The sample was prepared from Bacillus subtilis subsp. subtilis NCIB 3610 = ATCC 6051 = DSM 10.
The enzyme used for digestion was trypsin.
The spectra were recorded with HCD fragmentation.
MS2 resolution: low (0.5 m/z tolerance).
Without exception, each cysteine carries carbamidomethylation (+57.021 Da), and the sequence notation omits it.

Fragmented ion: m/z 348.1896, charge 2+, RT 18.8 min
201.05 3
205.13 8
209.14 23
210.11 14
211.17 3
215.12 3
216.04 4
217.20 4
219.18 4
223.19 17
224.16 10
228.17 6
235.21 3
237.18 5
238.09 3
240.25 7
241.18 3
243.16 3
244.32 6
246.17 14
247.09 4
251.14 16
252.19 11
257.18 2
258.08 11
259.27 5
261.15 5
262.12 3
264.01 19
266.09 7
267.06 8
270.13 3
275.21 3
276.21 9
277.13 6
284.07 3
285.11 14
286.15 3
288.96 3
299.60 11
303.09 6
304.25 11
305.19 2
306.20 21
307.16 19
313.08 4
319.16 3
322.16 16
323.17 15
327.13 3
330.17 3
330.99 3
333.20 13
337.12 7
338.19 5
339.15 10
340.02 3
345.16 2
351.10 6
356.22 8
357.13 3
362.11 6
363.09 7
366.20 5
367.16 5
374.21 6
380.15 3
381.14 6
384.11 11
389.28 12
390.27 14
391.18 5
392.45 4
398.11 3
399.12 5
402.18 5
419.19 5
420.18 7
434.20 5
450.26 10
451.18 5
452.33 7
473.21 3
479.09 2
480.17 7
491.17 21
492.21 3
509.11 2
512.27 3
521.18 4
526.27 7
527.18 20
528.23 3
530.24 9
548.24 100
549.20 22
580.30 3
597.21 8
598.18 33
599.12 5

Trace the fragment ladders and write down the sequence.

Taking the precursor at m/z 348.1896 with its charge of 2+, we get a neutral mass of 694.365 Da.

y series from the C-terminal end, starting value H2O + H+ (19.018):
y2 246.17: +227.15 = a gap, perhaps A + R, or K/Q + V, or L/I + N
y3 333.20: +87.03 = S
y4 434.20: +101.00 = T
y5 491.17: +56.97 = G
y6 548.24: +57.07 = G
How far from the last y ion to MH+? 147.13 = F

b ladder, starting at 1.007 for a proton, read from the N-terminus:
b2 205.13: +204.12 = a gap, perhaps F + G, or G + M(+15.99)
b4 363.09: +157.96 = a gap, perhaps A + S, or G + T
From the final b ion to the whole peptide (MH+ minus water): 314.27 = a gap, perhaps K/Q + W

Combined: FGGTS[gap 227.15]. These steps give only the mass of each gap.

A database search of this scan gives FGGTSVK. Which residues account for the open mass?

- VK: calculated 227.163, observed 227.15
Whole peptide: calculated 694.365 Da, measured 694.365.

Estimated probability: 99%
Marked peaks:
y6	548.24
y5	491.17
y2	246.17
y3	333.20
prec-H2O²⁺	339.15
y6-H2O	530.24
b2	205.13
b4	363.09
y4	434.20
y5+i	492.21